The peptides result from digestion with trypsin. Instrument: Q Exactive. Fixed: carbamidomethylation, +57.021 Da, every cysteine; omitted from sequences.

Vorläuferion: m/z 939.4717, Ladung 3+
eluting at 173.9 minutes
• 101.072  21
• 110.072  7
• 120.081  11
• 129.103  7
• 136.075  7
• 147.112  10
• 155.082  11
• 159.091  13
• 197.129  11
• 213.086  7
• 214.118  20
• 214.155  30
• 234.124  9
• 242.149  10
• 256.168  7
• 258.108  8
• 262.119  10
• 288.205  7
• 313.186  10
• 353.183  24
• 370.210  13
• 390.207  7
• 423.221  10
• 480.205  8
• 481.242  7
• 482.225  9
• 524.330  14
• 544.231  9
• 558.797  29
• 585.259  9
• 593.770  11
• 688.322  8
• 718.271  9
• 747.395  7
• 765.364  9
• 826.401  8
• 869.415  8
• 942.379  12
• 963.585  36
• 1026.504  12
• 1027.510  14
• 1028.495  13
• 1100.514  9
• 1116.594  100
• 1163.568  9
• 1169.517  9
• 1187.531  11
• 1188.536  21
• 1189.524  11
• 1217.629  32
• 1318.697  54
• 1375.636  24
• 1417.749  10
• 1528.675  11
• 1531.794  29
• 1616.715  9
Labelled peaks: 288.205: y2 +LR | 524.330: y4 +HV | 1116.594: y9 | 558.797: y9++ | 1217.629: y10 +T | 1318.697: y11 +T | 1417.749: y12 +V | 1531.794: y13 +N | 242.149: b2 +QI | 370.210: b3 +Q | 353.183: b3-NH3 | 481.242: b4-H2O | 482.225: b4-NH3 | 942.379: b7-NH3 | 1169.517: b9-NH3 | 101.072: a1 | 214.155: a2 | 214.118: internal VN | 258.108: internal QE | 313.186: internal VVN | 110.072: imm H | 120.081: imm F | 136.075: imm Y | 159.091: imm W
Top candidate: QIQECNWQVVNVTTPANYFHVLR
Probability: 0.90
Modified residues: only the fixed ones; Calculated monoisotopic mass: 2815.3864 Da; Error: +2.4 ppm; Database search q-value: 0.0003; Neutral mass: 2815.393 Da; Stretches of unproven order: Q1-I2, E4-V10, P15-F19, H20-V21, L22-R23